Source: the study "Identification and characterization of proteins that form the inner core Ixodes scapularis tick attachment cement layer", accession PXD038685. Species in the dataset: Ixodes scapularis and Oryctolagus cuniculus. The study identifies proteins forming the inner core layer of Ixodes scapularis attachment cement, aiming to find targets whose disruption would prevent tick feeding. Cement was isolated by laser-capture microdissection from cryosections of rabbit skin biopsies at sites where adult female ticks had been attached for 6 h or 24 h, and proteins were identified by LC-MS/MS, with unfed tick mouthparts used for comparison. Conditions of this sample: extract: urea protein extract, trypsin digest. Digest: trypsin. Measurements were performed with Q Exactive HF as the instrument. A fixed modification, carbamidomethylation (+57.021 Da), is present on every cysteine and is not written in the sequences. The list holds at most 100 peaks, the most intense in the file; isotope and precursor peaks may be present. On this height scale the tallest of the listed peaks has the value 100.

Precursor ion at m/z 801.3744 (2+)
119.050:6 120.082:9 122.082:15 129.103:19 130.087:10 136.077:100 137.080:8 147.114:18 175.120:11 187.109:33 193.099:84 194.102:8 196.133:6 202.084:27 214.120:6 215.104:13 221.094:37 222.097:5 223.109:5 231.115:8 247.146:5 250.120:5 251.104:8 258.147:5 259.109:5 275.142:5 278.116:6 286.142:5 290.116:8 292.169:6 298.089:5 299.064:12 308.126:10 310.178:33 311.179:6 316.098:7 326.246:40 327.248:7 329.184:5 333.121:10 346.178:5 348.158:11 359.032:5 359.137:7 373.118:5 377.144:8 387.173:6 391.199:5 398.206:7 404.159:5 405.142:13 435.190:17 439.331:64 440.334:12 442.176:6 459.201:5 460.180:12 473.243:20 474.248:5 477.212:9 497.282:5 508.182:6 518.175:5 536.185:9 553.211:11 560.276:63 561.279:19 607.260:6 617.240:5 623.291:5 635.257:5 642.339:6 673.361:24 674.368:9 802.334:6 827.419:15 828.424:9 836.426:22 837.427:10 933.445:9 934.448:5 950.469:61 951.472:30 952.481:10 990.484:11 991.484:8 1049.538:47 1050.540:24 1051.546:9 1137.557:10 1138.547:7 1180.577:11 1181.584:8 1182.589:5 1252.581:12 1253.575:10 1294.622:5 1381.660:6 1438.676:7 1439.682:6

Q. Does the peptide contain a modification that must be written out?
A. No, there is none to report.

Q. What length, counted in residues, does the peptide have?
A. The peptide is 13 residues long.

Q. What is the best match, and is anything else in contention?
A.
  GYSNMVNYISYYK: 99%

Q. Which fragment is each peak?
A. [(147.11, "y1"), (310.18, "y2"), (473.24, "y3"), (560.28, "y4"), (673.36, "y5"), (836.43, "y6"), (950.47, "y7"), (1049.54, "y8"), (1180.58, "y9"), (1294.62, "y10"), (1381.66, "y11"), (221.09, "b2"), (308.13, "b3"), (553.21, "b5"), (129.10, "y1-H2O"), (130.09, "y1-NH3"), (292.17, "y2-H2O"), (933.45, "y7-NH3"), (290.12, "b3-H2O"), (404.16, "b4-H2O"), (405.14, "b4-NH3"), (536.19, "b5-NH3"), (635.26, "b6-NH3"), (193.10, "a2"), (202.08, "internal SN"), (214.12, "internal VN"), (223.11, "internal YS-CO"), (250.12, "internal NY-CO"), (251.10, "internal YS"), (278.12, "internal NY"), (391.20, "internal NYI"), (136.08, "Y immonium"), (137.08, "Y immonium isotope"), (194.10, "a2 isotope"), (222.10, "b2 isotope"), (311.18, "y2 isotope"), (474.25, "y3 isotope"), (561.28, "y4 isotope"), (674.37, "y5 isotope"), (837.43, "y6 isotope"), (934.45, "y7-NH3 isotope"), (951.47, "y7 isotope"), (952.48, "y7 2nd isotope"), (1050.54, "y8 isotope"), (1051.55, "y8 2nd isotope"), (1181.58, "y9 isotope"), (1182.59, "y9 2nd isotope")]

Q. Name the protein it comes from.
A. Putative vitellogenin-2 (A0A4D5RG15, Ixodes scapularis), residues 1340 to 1352 (other genes whose proteins hold it: 1).

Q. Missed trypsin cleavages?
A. There are none.